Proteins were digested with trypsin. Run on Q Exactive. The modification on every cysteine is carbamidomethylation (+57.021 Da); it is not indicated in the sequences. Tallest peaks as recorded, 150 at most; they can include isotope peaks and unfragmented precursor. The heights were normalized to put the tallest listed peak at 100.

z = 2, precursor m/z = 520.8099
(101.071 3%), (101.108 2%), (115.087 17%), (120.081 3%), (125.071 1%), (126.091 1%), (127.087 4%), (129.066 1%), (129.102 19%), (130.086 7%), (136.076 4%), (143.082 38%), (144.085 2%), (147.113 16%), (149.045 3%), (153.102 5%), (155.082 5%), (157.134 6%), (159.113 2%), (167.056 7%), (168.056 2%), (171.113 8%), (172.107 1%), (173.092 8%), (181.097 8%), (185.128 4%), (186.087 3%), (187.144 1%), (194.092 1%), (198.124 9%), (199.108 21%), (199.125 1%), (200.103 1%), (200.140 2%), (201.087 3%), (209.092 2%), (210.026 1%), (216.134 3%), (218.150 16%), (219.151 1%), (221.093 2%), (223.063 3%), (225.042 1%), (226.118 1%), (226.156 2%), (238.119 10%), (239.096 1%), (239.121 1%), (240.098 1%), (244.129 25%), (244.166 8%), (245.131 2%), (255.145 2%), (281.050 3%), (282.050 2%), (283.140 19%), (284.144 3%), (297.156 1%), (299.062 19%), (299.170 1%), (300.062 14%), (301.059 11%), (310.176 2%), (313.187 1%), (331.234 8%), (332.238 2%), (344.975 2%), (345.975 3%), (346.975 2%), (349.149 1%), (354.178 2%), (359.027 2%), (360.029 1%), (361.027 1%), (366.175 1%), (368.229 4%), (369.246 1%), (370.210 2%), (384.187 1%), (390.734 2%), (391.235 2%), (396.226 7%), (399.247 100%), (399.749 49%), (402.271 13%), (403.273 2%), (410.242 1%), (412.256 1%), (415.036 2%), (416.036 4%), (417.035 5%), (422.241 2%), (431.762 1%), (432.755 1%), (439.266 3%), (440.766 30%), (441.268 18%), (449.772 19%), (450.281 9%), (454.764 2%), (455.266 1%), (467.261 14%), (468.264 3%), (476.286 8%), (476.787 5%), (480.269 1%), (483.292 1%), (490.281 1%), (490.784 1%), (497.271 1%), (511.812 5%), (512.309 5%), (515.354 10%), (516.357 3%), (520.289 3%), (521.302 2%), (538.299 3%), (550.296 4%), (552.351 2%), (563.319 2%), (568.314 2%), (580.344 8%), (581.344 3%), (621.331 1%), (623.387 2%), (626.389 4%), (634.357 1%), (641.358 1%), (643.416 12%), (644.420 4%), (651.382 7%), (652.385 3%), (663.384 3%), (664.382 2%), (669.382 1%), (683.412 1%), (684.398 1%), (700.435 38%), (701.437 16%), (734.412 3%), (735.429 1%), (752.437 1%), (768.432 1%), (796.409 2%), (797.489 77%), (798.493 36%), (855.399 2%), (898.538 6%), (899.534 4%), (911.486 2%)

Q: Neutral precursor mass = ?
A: 1039.605 Da [(m/z − 1.00728) × 2].

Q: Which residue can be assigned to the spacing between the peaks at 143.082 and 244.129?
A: The observed gap, 101.047, agrees with the residue mass of threonine (T), 101.048.

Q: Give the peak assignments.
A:
147.113	y_1 +K
218.150	y_2 +A
331.234	y_3 +L
402.271	y_4 +A
515.354	y_5 +I
643.416	y_6 +Q
700.435	y_7 +G
797.489	y_8 +P
399.247	y_8^2+
898.538	y_9 +T
449.772	y_9^2+
143.082	b_2 +AA
244.129	b_3 +T
129.102	y_1-H2O
130.086	y_1-NH3
200.140	y_2-H2O
626.389	y_6-NH3
683.412	y_7-NH3
390.734	y_8-NH3^2+
440.766	y_9-H2O^2+
476.286	y_10-H2O^2+
125.071	b_2-H2O
226.118	b_3-H2O
621.331	b_7-H2O
115.087	a_2
216.134	a_3
127.087	int(PG-CO)
155.082	int(PG)
157.134	int(IA-CO)
171.113	int(TP-CO)
173.092	int(AT)
181.097	int(TP-H2O)
185.128	int(IA)
186.087	int(GQ)
199.108	int(TP)
283.140	int(PGQ)
299.170	int(GQI)
313.187	int(QIA)
370.210	int(GQIA)
384.187	int(TPGQ)
396.226	int(PGQI)
467.261	int(PGQIA)
580.344	int(PGQIAL)
101.071	imm(Q)
101.108	imm(K)
144.085	b_2 iso1
219.151	y_2 iso1
245.131	b_3 iso1
284.144	int(PGQ) iso1
332.238	y_3 iso1
391.235	y_8-NH3^2+ iso1
399.749	y_8^2+ iso1
403.273	y_4 iso1
441.268	y_9-H2O^2+ iso1
468.264	int(PGQIA) iso1
476.787	y_10-H2O^2+ iso1
516.357	y_5 iso1
581.344	int(PGQIAL) iso1
644.420	y_6 iso1
701.437	y_7 iso1
798.493	y_8 iso1
899.534	y_9 iso1

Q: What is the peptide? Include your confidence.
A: AATPGQIALAK (99%)

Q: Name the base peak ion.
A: Peak m/z 399.247 -> y_8^2+: the last 8 residues (PGQIALAK), charge 2+.

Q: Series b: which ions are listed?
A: b2 and b3.

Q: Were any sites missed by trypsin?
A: No.

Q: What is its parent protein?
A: Bacterial extracellular solute-binding family protein (C7S16_1740, A0AAW9CXJ2, Burkholderia thailandensis), residues 310 to 320.